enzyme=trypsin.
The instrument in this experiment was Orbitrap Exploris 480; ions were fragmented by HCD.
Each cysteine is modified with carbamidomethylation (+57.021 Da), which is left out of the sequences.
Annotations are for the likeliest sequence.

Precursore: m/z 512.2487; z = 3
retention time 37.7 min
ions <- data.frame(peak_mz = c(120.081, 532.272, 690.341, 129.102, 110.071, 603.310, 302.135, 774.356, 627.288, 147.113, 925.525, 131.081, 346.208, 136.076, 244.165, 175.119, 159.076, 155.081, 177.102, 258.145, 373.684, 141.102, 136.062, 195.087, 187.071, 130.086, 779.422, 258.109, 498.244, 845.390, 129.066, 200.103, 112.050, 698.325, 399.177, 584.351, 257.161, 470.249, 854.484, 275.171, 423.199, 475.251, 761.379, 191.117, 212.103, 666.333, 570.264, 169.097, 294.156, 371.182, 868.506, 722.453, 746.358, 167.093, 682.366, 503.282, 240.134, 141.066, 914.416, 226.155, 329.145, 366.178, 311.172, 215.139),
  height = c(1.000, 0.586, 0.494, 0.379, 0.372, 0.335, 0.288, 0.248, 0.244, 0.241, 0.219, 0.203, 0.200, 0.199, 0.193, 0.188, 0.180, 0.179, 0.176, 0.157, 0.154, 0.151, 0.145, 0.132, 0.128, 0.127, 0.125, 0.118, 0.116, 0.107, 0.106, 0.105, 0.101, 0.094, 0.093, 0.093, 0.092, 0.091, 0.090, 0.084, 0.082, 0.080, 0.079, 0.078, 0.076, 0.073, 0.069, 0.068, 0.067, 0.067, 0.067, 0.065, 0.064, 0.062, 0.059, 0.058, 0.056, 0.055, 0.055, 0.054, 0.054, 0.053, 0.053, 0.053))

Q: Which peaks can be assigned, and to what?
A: 110.071 imm. H, 120.081 imm. F, 129.066 int(AG), 129.102 y1-H2O, 130.086 y1-NH3, 131.081 int(AS-CO), 141.066 int(AS-H2O), 147.113 y1, 159.076 int(AS), 167.093 int(GH-CO), 177.102 a2, 187.071 int(GE), 195.087 int(GH), 200.103 int(AQ), 257.161 y2-H2O, 258.109 int(AGE), 258.145 y2-NH3, 275.171 y2, 294.156 int(GHV), 329.145 int(EAQ), 346.208 y3, 366.178 int(HVE), 371.182 a4, 399.177 b4, 423.199 b8++, 470.249 a5, 475.251 y4, 498.244 b5, 532.272 y5, 603.310 y6, 627.288 b6, 690.341 y7, 746.358 a7, 761.379 y8, 774.356 b7, 845.390 b8, 914.416 b9-H2O

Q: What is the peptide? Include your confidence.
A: GFGHVEFASAGEAQK (0.99)

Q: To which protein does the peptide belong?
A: indole-3-pyruvate monooxygenase (DARMORV10_A06P04130.1, A0A816S046, Brassica napus), residues 827 to 841 (not unique: other genes encoding it, 2).